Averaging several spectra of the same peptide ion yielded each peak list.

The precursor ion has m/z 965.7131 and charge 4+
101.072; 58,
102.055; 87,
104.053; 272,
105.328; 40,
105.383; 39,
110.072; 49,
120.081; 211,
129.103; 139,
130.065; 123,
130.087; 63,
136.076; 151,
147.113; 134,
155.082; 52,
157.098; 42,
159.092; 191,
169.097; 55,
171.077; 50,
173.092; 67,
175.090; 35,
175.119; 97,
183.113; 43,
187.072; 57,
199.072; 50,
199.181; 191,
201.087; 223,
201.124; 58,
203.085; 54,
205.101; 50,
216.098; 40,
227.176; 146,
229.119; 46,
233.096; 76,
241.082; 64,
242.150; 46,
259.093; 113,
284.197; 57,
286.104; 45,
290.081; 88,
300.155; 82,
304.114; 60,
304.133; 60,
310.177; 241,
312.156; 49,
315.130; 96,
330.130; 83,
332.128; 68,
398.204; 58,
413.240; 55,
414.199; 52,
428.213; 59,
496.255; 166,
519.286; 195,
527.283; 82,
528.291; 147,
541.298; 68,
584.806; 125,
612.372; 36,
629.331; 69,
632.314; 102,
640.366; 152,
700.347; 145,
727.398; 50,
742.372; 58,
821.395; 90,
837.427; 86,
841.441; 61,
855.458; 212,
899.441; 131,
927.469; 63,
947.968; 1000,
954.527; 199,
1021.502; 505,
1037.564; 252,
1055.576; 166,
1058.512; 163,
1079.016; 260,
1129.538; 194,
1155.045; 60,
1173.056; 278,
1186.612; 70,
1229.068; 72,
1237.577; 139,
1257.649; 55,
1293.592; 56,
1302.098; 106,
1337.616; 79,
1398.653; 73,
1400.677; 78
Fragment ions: 147.113: y1; 310.177: y2; 496.255: y3; 700.347: y5; 927.469: y8; 1058.512: y9; 1398.653: y12; 821.395: y14^2; 899.441: y16^2; 947.968: y17^2; 632.314: y17^3; 1021.502: y18^2; 1079.016: y19^2; 1129.538: y20^2; 1173.056: y21^2; 1237.577: y22^2; 1302.098: y23^2; 1337.616: y24^2; 227.176: b2; 284.197: b3; 413.240: b4; 541.298: b5; 640.366: b6; 727.398: b7; 855.458: b9; 954.527: b10; 1055.576: b11; 1186.612: b12; 1257.649: b13; 129.103: y1-H2O; 130.087: y1-NH3; 1229.068: y22-NH3^2; 1293.592: y23-NH3^2; 1037.564: b11-H2O; 199.181: a2; 612.372: a6; 155.082: internal PG; 157.098: internal GV; 173.092: internal AE-CO; 175.090: internal MA-CO; 183.113: internal VT-H2O; 187.072: internal GE; 201.087: internal AE; 201.124: internal VT; 203.085: internal MA; 205.101: internal GF; 216.098: internal SGA; 233.096: internal TM; 241.082: internal EE-H2O; 259.093: internal EE; 286.104: internal STD-H2O; 300.155: internal LGE; 304.114: internal STD; 304.133: internal TMA; 315.130: internal GEQ; 330.130: internal AEE; 332.128: internal MAE; 414.199: internal GEQV; 428.213: internal LGEQ; 101.072: imm(Q); 102.055: imm(E); 104.053: imm(M); 120.081: imm(F); 136.076: imm(Y); 159.092: imm(W)
Candidate sequences:
1. ILGEQVSGAVTMAEESTDFPGVSRPQDMGGLGFWYK (prob. 99%)
Mods: none
Chemical formula: C171H259N43O55S2
Matched intensity: 83%
Protein: 1,4-alpha-glucan branching enzyme GlgB (glgB, P07762)
Residues: 445-480
Organism: Escherichia coli

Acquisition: Sample from Escherichia coli. Fragmentation was done with HCD.